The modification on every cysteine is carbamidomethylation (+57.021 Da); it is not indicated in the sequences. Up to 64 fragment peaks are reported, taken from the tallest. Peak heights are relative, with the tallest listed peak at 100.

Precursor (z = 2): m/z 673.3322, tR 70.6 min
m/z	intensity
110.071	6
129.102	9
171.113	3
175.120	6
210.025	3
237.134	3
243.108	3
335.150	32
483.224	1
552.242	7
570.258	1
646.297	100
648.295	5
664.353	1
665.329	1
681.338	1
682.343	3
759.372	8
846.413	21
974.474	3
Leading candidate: LGSNQSIPVDCR
Conf.: 0.99
Mods: only the fixed ones | Formula: C54H92N18O20S | Monoisotopic mass: 1344.6456 Da | Error: +3.2 ppm | Cleavages seen: 6 of 11 | Protein: C4-dicarboxylate transport transcriptional regulatory protein (dctD-II, Q88NY7) | Location: 271-282 | Measured neutral mass: 1344.650 Da | Order taken from the database: L1-G2, S3-N4, S6-I7, P8-D10
Marked peaks: 175.120: y1 | 335.150: y2 | 646.297: y5 | 846.413: y7 | 974.474: y8 | 171.113: b2 | 483.224: b5-NH3 | 570.258: b6-NH3 | 243.108: int. NQ

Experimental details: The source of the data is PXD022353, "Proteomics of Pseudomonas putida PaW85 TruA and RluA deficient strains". This one is from Pseudomonas putida KT2440. The sample: strain: PaW85 (KT2440 isogenic); material: whole cells; genotype: wild type; medium: M9 glucose + casamino acids; time: mid-log phase. The proteins underwent trypsin digestion. The spectra were recorded on LTQ Orbitrap XL.